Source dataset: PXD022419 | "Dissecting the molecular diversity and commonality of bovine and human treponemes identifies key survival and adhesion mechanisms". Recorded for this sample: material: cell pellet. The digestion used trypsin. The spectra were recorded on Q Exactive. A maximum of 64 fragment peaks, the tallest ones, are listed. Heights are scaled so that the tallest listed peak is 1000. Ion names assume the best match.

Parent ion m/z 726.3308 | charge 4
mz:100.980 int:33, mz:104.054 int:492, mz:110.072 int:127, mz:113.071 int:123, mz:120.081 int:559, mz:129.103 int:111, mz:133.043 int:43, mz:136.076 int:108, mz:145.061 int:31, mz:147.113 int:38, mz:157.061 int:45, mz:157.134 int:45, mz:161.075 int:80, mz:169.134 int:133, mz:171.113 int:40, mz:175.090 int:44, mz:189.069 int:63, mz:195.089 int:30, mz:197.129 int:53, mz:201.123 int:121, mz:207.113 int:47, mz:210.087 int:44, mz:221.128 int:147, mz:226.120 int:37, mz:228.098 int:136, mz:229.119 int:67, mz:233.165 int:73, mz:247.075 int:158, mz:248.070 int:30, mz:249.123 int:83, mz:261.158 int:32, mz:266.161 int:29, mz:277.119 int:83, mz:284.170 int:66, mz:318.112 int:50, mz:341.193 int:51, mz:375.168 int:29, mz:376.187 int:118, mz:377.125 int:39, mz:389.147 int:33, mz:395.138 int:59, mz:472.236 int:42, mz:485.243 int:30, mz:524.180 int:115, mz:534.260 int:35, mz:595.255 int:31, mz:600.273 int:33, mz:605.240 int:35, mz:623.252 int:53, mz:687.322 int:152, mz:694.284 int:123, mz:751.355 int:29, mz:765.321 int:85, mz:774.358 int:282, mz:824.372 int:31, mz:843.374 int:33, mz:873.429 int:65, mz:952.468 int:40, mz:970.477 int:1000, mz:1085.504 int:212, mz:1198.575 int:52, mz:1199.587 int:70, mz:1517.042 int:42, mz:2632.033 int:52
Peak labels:
m/z 970.477: y9
m/z 120.081: Imm-F
m/z 104.054: Imm-M
m/z 774.358: y7
m/z 1085.504: y10
m/z 247.075: internal-MD
m/z 687.322: y6
m/z 221.128: internal-TF-CO
m/z 169.134: internal-PV-CO
m/z 110.072: Imm-H
m/z 694.284: b6
m/z 201.123: internal-EV-CO
m/z 376.187: internal-FEV
m/z 524.180: b4
m/z 129.103: y1-H2O
m/z 765.321: b7
m/z 277.119: internal-FE
m/z 249.123: internal-TF
m/z 161.075: internal-GM-CO
m/z 233.165: internal-FL-CO
m/z 1199.587: y11+i
m/z 229.119: internal-EV
m/z 284.170: y2
m/z 873.429: y8
m/z 189.069: internal-GM
m/z 395.138: b3
m/z 197.129: internal-PV
m/z 623.252: b5
m/z 1198.575: y11
m/z 341.193: y3
m/z 318.112: internal-AMD
m/z 133.043: a1
m/z 472.236: y4
m/z 171.113: internal-VA
m/z 952.468: y9-H2O
m/z 377.125: b3-H2O
m/z 147.113: y1
m/z 605.240: b5-H2O
m/z 389.147: internal-AAMD
m/z 261.158: internal-FL
m/z 595.255: a5
m/z 145.061: internal-GS
m/z 195.089: internal-GH
m/z 248.070: b2
m/z 266.161: y2-H2O
Proposed sequence: C[+57.0215]SFEVAAMDLGMGSTFLDPVSSQMGHK
P(correct): 0.99
Mods: carbamidomethylation on C1; Molecular formula: C123H192N32O41S4; Calculated mass: 2901.2806 Da; Mass error: +4.7 ppm; Backbone bonds with an ion: 16 of 26; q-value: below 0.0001; Protein: Ornithine carbamoyltransferase (HMPREF9195_01151, A0AA87TEX5); Order not shown by the fragments: C1-S2, M8-F16, S22-Q23